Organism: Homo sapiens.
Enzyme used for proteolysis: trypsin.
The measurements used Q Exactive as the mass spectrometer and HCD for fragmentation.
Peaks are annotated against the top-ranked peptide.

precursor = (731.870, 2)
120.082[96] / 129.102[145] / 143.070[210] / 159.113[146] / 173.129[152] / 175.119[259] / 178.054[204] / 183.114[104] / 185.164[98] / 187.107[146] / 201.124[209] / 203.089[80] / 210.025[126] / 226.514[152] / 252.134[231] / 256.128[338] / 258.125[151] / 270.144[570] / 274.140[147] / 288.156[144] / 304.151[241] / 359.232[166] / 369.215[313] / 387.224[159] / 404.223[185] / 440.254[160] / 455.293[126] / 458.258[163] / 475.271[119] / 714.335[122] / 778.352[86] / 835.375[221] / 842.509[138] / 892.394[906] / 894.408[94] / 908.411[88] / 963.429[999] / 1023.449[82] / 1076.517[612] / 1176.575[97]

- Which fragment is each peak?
    304.151 y3 +PST
  778.352 y7
  835.375 y8 +G
  892.394 y9 +G
  963.429 y10 +A
  1076.517 y11 +L
  201.124 b2 +IS
  288.156 b3 +S
  387.224 b4 +V
  183.114 b2-H2O
  270.144 b3-H2O
  369.215 b4-H2O
  173.129 a2
  359.232 a4
  159.113 internal SV-CO
  187.107 internal SV
  256.128 internal APS
  274.140 internal SSV

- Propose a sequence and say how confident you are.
  #1 ISSVLAGGSC(+57.02)RAPST (prob. 99%)

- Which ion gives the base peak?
  Assignment for m/z 963.429: y10, i.e. the last 10 residues (AGGSCRAPST), charge 1+.